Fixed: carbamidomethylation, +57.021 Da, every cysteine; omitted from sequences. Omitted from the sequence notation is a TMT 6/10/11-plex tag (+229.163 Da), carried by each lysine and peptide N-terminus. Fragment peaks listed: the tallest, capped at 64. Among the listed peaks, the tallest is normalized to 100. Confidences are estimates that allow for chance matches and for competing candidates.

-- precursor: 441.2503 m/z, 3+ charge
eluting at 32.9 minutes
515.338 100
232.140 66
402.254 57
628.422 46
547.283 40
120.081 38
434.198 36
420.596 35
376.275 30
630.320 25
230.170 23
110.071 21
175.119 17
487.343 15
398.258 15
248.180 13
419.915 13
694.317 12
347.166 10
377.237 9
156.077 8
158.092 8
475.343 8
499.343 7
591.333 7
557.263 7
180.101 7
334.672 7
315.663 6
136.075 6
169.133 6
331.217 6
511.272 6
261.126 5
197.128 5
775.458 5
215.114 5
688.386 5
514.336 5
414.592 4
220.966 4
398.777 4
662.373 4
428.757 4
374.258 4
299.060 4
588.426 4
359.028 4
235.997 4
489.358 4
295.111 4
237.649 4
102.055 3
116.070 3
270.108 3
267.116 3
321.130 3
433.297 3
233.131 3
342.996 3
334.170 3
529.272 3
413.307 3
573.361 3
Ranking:
- TAIIM(ox)LSDGR (firm)
Modified residues: oxidation on M5; Formula: C53[13C]4H101N14[15N]O18S; Backbone bonds with an ion: 9 of 9; Source protein: OmpA-like domain-containing protein (DQK91_12675, A0A6P1ZG84); Position in protein: 139-148; Taxon: Oceanidesulfovibrio marinus; Neutral mass: 1320.729 Da; Order not fixed by the main ion series: none
What each peak is:
515.338 100 "b3"
232.140 66 "y2"
402.254 57 "b2"
628.422 46 "b4"
547.283 40 "y5"
120.081 38 "unassigned"
434.198 36 "y4"
420.596 35 "unassigned"
376.275 30 "unassigned"
630.320 25 "y6-CH4SO"
230.170 23 "cleaved tag"
110.071 21 "unassigned"
175.119 17 "y1"
487.343 15 "a3"
398.258 15 "unassigned"
248.180 13 "unassigned"
419.915 13 "precursor-CH4SO³⁺"
694.317 12 "y6"
347.166 10 "y3"
377.237 9 "unassigned"
156.077 8 "unassigned"
158.092 8 "y1-NH3"
475.343 8 "unassigned"
499.343 7 "unassigned"
591.333 7 "unassigned"
557.263 7 "unassigned"
180.101 7 "unassigned"
334.672 7 "unassigned"
315.663 6 "unassigned"
136.075 6 "unassigned"
169.133 6 "unassigned"
331.217 6 "b1"
511.272 6 "unassigned"
261.126 5 "int. IM(ox)"
197.128 5 "unassigned"
775.458 5 "b5"
215.114 5 "y2-NH3"
688.386 5 "unassigned"
514.336 5 "unassigned"
414.592 4 "unassigned"
220.966 4 "unassigned"
398.777 4 "unassigned"
662.373 4 "unassigned"
428.757 4 "unassigned"
374.258 4 "a2"
299.060 4 "unassigned"
588.426 4 "unassigned"
359.028 4 "unassigned"
235.997 4 "unassigned"
489.358 4 "unassigned"
295.111 4 "unassigned"
237.649 4 "unassigned"
102.055 3 "unassigned"
116.070 3 "unassigned"
270.108 3 "unassigned"
267.116 3 "unassigned"
321.130 3 "unassigned"
433.297 3 "unassigned"
233.131 3 "int. IM(ox)-CO"
342.996 3 "unassigned"
334.170 3 "unassigned"
529.272 3 "y5-H2O"
413.307 3 "unassigned"
573.361 3 "unassigned"

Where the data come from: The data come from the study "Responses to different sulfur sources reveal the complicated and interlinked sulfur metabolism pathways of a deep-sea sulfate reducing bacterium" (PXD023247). Species sampled: Oceanidesulfovibrio marinus. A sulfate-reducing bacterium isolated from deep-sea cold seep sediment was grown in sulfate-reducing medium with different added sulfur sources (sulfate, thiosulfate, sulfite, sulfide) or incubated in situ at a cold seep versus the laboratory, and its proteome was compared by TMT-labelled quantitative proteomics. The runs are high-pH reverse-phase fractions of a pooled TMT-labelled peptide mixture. Sample conditions: run type: fraction series; strain: CS1; material: cells. Digestion: trypsin. Fragment spectra were generated by HCD and measured on Q Exactive Plus.